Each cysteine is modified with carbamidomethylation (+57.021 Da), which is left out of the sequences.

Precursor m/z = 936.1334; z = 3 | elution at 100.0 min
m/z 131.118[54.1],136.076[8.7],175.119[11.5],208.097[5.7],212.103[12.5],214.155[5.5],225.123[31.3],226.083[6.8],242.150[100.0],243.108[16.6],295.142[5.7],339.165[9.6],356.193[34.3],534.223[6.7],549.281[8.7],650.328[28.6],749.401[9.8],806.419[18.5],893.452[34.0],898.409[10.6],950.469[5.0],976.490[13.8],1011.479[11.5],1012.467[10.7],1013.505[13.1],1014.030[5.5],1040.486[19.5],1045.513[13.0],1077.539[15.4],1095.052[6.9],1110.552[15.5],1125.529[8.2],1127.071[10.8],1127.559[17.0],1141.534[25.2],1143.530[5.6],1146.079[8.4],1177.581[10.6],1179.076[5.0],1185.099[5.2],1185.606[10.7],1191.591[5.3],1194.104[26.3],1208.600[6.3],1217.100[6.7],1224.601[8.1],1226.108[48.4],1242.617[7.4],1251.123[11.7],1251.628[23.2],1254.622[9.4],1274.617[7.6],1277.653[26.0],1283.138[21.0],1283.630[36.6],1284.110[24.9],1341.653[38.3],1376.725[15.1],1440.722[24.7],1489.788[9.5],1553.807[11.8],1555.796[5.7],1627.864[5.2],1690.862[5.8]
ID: LQNPTYGDLNHLVSLTM[Oxidation]SGVTTCLR [99%]
Modified residues: oxidation on M17 | Chemical formula: C119H196N34O40S2 | Calculated mass: 2805.3789 Da | Precursor error: -0.2 ppm | Intensity explained: 72% | Bonds covered: 17 of 24 | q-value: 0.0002 | Measured neutral mass: 2805.378 Da
Marked peaks:
| m/z | ion |
|---|---|
| 242.150 | b2 |
| 1226.108 | y22 2+ |
| 1341.653 | y12 |
| 1283.630 | y23 2+ isotope |
| 356.193 | b3 |
| 893.452 | y8 |
| 225.123 | b2-NH3 |
| 650.328 | y5 |
| 1194.104 | y22-CH4SO 2+ |
| 1277.653 | y12-CH4SO |
| 1141.534 | y10 |
| 1440.722 | y13 |
| 1251.628 | y23-CH4SO 2+ isotope |
| 1283.138 | y23 2+ |
| 1040.486 | y9 |
| 806.419 | y7 |
| 243.108 | int(QN) |
| 1077.539 | y10-CH4SO |
| 1376.725 | y13-CH4SO |
| 976.490 | y9-CH4SO |
| 1045.513 | y19 2+ |
| 212.103 | int(NP) |
| 1553.807 | y14 |
| 1251.123 | y23-CH4SO 2+ |
| 175.119 | y1 |
| 1177.581 | y21 2+ |
| 749.401 | y6 |
| 339.165 | b3-NH3 |
| 1254.622 | y11 |
| 136.076 | imm Y |
| 549.281 | y4 |
| 1274.617 | y23-NH3 2+ |
| 534.223 | int(PTYGD) |
| 1217.100 | y22-H2O 2+ |
| 1690.862 | y15 |
| 214.155 | a2 |

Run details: The peptides come from proteins digested with trypsin. Measurements were performed with Q Exactive HF as the instrument.